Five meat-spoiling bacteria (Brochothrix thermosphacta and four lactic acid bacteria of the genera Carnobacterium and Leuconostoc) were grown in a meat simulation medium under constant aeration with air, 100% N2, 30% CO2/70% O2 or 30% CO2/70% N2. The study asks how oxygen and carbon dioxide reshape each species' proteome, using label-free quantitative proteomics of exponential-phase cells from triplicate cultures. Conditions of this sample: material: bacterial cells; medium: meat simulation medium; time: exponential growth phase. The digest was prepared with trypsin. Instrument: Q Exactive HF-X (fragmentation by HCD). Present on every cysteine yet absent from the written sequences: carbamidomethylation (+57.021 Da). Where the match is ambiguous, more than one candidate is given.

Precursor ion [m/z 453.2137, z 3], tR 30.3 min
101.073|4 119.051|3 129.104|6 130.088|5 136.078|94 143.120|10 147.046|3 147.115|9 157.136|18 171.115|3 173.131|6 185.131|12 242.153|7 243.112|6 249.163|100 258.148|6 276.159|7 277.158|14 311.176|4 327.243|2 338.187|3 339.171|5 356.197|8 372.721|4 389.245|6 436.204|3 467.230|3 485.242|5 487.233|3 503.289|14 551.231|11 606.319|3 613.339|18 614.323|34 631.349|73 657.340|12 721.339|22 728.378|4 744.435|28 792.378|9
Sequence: SLSSDDFSDKEK
Conf.: high
Modifications: none; Chemical formula: C56H88N14O25; Monoisotopic mass: 1356.6045 Da; Cleavages seen: 3 of 11; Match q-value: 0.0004
Peak assignments: [(147.115, "y1"), (276.159, "y2"), (606.319, "y5"), (130.088, "y1-NH3"), (258.148, "y2-H2O"), (173.131, "a2")]